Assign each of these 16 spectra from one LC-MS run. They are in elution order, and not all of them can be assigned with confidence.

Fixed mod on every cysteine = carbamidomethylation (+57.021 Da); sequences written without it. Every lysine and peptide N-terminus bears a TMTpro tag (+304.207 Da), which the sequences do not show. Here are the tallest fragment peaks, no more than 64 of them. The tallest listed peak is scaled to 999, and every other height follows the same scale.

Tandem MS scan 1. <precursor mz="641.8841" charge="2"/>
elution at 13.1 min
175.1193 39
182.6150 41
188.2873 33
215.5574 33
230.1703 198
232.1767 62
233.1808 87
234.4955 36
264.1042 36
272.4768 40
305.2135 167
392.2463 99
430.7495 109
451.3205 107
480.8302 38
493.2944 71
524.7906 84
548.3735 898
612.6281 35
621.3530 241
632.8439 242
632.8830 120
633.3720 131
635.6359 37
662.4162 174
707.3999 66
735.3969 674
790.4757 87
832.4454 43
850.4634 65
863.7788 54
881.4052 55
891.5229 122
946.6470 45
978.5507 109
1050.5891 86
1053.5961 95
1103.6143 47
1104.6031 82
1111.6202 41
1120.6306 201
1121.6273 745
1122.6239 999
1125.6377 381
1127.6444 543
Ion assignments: no ion series assigned
Call: no reliable match

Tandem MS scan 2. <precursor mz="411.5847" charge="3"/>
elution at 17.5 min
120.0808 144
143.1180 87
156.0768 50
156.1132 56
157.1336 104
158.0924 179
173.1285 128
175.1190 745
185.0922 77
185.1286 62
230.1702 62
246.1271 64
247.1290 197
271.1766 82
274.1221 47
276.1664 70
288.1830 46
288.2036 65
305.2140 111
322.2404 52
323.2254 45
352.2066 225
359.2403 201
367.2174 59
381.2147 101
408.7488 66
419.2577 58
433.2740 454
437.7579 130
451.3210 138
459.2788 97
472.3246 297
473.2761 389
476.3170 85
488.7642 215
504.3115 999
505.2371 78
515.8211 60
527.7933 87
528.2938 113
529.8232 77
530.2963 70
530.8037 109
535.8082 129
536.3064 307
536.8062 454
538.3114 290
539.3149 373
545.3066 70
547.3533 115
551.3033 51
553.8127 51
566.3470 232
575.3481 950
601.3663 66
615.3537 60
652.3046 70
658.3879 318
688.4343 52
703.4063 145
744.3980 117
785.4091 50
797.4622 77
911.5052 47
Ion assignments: 175.1190 = y1, 288.2036 = y2, 472.3246 = y4, 601.3663 = y5, 658.3879 = y6, 288.1830 = b2(2+), 381.2147 = b4(2+), 473.2761 = b6(2+), 529.8232 = b7(2+), 158.0924 = y1-NH3, 271.1766 = y2-NH3, 615.3537 = b3-NH3, 744.3980 = b4-NH3, 305.2140 = cleaved tag
Call: RNGEALIR, 65%

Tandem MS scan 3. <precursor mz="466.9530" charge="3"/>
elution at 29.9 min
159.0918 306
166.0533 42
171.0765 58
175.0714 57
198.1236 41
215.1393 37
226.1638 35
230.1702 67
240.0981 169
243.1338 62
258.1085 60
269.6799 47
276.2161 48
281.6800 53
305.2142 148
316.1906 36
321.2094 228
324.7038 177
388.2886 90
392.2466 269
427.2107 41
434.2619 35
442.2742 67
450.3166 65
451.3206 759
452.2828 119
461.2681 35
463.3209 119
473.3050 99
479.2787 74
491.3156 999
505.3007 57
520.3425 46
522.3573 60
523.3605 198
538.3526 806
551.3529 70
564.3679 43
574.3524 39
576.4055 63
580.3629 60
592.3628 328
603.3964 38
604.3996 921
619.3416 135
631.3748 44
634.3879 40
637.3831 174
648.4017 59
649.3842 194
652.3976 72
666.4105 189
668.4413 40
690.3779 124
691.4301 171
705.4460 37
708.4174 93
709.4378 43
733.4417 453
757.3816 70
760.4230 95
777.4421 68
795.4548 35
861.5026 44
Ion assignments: 451.3206 = y1, 226.1638 = y1(2+), 538.3526 = y2, 269.6799 = y2(2+), 666.4105 = y3, 795.4548 = y4, 392.2466 = b1, 491.3156 = b2, 604.3996 = b3, 733.4417 = b4, 861.5026 = b5, 520.3425 = y2-H2O, 648.4017 = y3-H2O, 649.3842 = y3-NH3, 324.7038 = y3-H2O(2+), 777.4421 = y4-H2O, 473.3050 = b2-H2O, 463.3209 = a2, 576.4055 = a3, 705.4460 = a4, 215.1393 = internal LE-CO, 240.0981 = internal EQ-H2O, 243.1338 = internal LE, 258.1085 = internal EQ, 305.2142 = cleaved tag
Call: SVLEQSK, 85%
Chemical formula: C49[13C]14H109N11[15N]4O19
Monoisotopic mass: 1397.8375 Da

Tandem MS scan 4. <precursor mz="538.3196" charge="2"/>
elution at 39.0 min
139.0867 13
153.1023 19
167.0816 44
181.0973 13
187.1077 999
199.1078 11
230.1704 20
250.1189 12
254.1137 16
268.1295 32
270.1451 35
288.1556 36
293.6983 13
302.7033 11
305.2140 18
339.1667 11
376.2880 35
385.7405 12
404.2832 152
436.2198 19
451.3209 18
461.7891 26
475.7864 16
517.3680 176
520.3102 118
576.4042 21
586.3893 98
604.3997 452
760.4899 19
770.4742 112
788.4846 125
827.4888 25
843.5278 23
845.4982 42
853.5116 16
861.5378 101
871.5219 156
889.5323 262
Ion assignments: no ion series assigned
Call: no peptide assigned

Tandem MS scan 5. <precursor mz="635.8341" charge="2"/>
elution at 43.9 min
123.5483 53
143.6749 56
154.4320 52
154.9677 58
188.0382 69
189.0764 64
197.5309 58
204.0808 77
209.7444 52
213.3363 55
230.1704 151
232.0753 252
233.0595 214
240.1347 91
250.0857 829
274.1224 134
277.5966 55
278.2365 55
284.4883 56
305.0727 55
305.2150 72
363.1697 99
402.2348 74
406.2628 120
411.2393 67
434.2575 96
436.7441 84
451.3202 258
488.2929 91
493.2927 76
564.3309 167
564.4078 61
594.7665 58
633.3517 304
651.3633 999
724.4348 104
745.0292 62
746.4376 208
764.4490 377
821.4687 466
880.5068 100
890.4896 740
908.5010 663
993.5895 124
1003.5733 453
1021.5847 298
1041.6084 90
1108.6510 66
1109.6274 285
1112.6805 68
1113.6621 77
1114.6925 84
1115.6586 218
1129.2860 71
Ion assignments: no ion series assigned
Call: unknown

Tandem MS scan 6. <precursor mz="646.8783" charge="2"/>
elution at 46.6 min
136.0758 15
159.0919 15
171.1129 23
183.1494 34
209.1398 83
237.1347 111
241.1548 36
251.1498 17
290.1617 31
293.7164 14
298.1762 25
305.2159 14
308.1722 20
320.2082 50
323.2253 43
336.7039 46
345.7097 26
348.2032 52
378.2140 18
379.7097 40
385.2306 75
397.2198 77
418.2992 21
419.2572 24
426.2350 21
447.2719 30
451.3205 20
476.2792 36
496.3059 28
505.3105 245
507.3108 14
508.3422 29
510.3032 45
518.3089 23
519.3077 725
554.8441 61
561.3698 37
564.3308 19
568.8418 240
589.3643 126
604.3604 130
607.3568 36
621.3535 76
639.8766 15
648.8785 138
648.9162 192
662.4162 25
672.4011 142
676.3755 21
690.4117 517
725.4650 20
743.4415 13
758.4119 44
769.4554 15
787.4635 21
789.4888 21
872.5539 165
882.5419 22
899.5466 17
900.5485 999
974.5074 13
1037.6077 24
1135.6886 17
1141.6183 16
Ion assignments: no ion series assigned
Call: unknown

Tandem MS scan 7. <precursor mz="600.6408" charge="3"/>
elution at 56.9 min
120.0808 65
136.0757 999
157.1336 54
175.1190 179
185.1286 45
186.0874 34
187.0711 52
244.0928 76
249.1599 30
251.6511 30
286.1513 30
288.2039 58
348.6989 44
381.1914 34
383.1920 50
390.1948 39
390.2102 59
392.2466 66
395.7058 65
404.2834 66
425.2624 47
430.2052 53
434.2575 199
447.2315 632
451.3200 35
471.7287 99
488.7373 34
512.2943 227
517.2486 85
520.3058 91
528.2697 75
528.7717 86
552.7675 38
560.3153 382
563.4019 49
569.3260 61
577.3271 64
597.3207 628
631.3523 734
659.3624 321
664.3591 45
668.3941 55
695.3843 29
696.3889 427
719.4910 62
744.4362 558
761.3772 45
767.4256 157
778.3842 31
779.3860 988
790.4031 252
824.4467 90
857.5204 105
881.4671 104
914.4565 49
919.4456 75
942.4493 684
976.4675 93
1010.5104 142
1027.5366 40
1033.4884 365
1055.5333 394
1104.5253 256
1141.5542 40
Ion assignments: no ion series assigned
Call: not identified

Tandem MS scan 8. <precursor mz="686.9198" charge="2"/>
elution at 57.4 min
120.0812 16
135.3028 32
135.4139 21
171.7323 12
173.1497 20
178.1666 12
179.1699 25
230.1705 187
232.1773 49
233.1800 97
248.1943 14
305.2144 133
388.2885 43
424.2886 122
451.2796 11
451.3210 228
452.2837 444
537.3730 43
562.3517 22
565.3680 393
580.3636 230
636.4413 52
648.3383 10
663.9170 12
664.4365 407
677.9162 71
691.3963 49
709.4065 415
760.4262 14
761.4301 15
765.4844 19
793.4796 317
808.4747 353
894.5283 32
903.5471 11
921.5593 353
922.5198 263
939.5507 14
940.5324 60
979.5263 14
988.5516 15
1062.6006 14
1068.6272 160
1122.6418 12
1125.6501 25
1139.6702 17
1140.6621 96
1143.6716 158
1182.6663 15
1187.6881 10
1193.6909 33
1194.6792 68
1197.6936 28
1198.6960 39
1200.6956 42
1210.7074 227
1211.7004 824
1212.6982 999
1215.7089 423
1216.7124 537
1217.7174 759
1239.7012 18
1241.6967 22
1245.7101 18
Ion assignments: no ion series assigned
Call: unidentified

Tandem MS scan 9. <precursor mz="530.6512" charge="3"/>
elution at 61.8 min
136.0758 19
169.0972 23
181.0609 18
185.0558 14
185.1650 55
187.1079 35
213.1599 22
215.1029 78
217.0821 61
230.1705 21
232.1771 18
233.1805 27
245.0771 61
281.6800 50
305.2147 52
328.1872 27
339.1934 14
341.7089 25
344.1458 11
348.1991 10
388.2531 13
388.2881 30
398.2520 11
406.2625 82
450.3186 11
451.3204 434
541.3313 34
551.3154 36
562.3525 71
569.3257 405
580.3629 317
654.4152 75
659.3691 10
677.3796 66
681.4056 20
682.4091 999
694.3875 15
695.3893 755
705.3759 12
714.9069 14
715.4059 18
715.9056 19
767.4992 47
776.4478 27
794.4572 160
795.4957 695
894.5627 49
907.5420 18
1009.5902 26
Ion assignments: 451.3204 = y1, 580.3629 = y2, 681.4056 = y3, 1009.5902 = y6, 682.4091 = b3, 795.4957 = b4, 562.3525 = y2-H2O, 281.6800 = y2-H2O(2+), 654.4152 = a3, 767.4992 = a4, 136.0758 = Imm-Y, 305.2147 = cleaved tag
Call: YLTLNTEK, 95%
Chemical formula: C60[13C]14H122N12[15N]4O21
Monoisotopic mass: 1588.9322 Da
Probably co-isolated: TYLLVDEK, 3+, precursor 530.32. Ions: 569.3257 = b2, 695.3893 = y3, 794.4572 = y4, 894.5627 = b5, 907.5420 = y5

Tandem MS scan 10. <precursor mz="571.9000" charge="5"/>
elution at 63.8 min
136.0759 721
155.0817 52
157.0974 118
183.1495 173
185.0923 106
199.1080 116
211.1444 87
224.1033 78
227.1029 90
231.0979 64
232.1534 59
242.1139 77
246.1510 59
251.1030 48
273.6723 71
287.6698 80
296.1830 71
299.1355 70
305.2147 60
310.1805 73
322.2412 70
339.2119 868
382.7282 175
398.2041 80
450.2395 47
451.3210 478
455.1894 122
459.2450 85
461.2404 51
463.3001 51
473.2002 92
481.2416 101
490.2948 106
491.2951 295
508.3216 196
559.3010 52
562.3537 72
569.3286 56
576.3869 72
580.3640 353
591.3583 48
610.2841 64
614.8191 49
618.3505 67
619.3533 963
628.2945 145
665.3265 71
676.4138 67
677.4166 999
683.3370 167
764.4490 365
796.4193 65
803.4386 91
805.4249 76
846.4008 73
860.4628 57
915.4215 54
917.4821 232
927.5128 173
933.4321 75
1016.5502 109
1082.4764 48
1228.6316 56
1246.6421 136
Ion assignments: no ion series assigned
Call: not identified

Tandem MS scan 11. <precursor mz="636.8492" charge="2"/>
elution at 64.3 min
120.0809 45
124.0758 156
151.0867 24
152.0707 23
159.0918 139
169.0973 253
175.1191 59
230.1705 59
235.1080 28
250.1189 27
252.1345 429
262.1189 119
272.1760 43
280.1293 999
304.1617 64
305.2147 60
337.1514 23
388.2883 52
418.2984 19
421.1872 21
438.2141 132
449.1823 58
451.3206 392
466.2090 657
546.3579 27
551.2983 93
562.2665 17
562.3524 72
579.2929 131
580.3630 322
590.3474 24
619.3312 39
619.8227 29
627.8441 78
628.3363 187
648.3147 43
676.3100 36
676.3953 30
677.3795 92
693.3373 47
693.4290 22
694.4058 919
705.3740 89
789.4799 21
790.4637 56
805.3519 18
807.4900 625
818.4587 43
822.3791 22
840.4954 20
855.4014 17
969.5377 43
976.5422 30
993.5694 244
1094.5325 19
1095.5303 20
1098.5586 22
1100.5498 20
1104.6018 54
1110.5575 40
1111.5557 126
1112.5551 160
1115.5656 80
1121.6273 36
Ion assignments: 175.1191 = y1, 304.1617 = y2, 855.4014 = y6, 418.2984 = b1, 546.3579 = b2, 693.4290 = b3, 840.4954 = b4, 969.5377 = b5, 562.2665 = y4-H2O, 676.3953 = b3-NH3, 627.8441 = prec-H2O(2+), 628.3363 = prec-NH3(2+), 120.0809 = Imm-F, 305.2147 = cleaved tag
Call: LQFFEER, 65%

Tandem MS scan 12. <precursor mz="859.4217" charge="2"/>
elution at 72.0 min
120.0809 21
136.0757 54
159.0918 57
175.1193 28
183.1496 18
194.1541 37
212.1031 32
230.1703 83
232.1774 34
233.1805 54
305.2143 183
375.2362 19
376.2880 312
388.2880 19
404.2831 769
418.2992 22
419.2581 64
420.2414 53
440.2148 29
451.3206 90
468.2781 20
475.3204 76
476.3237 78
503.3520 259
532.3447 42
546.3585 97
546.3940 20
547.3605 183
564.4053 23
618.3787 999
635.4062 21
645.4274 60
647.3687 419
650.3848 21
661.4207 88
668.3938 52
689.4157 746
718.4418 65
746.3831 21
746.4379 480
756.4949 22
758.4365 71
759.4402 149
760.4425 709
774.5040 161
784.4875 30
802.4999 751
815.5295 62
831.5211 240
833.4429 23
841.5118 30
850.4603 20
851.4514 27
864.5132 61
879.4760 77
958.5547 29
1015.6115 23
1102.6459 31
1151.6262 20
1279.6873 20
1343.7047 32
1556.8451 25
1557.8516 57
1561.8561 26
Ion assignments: no ion series assigned
Call: unassigned

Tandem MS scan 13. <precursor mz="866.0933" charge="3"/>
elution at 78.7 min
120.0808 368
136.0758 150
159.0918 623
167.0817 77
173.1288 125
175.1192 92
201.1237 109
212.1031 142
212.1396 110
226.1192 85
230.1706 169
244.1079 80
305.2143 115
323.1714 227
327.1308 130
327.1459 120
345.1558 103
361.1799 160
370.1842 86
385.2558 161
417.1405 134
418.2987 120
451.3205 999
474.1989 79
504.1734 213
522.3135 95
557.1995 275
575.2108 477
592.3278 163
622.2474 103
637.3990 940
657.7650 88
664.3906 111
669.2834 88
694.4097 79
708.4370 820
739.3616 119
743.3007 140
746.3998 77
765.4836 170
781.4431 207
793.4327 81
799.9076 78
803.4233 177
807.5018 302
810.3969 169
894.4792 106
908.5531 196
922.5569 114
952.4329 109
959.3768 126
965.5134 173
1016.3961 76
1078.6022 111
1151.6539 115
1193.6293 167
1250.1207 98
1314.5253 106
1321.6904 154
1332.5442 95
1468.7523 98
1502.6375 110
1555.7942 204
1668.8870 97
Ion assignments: no ion series assigned
Call: not identified

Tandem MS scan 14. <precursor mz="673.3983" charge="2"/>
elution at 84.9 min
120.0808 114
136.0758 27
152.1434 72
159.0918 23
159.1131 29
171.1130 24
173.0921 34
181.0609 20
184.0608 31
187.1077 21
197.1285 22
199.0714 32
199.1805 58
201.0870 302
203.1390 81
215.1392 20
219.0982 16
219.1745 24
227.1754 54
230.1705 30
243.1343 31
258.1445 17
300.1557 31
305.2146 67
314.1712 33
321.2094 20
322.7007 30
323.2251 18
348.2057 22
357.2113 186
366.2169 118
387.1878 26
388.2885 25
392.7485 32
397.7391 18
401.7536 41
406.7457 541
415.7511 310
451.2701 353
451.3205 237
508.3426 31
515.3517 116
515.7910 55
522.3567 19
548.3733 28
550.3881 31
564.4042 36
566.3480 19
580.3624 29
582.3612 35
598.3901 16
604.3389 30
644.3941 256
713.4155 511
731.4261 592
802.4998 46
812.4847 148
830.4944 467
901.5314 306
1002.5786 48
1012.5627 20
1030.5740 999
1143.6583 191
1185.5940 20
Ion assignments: no ion series assigned
Call: no peptide assigned

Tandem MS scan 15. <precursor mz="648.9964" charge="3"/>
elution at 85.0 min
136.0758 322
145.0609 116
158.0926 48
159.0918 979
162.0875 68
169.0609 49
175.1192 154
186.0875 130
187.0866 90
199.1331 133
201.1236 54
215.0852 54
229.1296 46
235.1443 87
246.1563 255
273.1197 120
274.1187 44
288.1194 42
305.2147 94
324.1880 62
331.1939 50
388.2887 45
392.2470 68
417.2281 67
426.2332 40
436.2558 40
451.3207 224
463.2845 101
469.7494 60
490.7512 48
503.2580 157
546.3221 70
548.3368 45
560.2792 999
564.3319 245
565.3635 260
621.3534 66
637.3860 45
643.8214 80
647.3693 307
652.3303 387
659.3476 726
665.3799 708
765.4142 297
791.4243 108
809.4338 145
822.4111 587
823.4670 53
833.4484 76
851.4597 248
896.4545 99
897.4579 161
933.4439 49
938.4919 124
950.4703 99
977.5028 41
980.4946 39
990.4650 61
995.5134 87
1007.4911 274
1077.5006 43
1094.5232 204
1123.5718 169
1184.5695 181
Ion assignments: no ion series assigned
Call: no confident match

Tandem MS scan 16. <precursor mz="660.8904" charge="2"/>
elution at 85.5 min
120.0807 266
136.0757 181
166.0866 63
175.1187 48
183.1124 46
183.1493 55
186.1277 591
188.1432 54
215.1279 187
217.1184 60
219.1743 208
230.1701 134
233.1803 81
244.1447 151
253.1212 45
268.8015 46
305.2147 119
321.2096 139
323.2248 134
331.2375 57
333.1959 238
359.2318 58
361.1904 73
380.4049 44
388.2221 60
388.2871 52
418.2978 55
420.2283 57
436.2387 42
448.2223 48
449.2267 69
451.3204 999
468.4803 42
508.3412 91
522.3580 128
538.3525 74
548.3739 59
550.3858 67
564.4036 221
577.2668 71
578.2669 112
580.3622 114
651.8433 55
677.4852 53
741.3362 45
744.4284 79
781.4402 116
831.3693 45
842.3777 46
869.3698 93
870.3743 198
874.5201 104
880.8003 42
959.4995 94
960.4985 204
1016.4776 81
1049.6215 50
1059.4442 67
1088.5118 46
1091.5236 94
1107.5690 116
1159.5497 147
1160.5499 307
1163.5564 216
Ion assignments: no ion series assigned
Call: unidentified

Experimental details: Sample source (organism): Mus musculus. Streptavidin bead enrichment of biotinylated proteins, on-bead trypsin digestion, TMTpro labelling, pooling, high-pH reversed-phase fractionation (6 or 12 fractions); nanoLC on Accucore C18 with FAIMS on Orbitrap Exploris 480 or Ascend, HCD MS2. The sample: extract: streptavidin-enriched biotinylated proteins; fraction: fraction 6. The sample was digested using trypsin. MS/MS fragmentation: HCD.